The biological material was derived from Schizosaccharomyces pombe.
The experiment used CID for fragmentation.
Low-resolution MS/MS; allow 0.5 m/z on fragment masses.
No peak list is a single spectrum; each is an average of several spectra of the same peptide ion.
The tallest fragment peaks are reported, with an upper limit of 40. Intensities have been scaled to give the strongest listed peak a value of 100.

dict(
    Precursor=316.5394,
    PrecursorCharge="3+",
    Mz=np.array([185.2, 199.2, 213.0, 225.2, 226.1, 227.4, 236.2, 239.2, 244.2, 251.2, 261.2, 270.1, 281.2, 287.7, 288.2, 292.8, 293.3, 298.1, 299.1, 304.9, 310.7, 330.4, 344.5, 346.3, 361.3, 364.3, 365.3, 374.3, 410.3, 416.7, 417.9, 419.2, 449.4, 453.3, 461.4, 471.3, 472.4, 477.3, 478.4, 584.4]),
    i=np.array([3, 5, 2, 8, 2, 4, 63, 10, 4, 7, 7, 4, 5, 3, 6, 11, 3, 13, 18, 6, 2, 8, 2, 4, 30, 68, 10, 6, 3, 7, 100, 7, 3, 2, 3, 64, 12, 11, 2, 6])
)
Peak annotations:
  261.2 y2 +NK
  374.3 y3 +I
  471.3 y4 +P
  236.2 y4++
  584.4 y5 +I
  292.8 y5++
  361.3 y6++ +H
  417.9 y7++ +I
  364.3 b3 +LIH
  477.3 b4 +I
  239.2 b4++
  287.7 b5++ +P
  244.2 y2-NH3
  346.3 b3-H2O
  199.2 a2
  365.3 b3 isotope
  472.4 y4 isotope
  478.4 b4 isotope
First choice: LIHIPINK, 99%
Mods: none; Molecular formula: C45H78N12O10; Monoisotopic mass: 946.5964 Da; Explained intensity: 78%; Source protein: Probable protein transport protein Sec61 subunit gamma (sss1, Q09827); Species: Schizosaccharomyces pombe; Residues the ladder does not order: N7-K8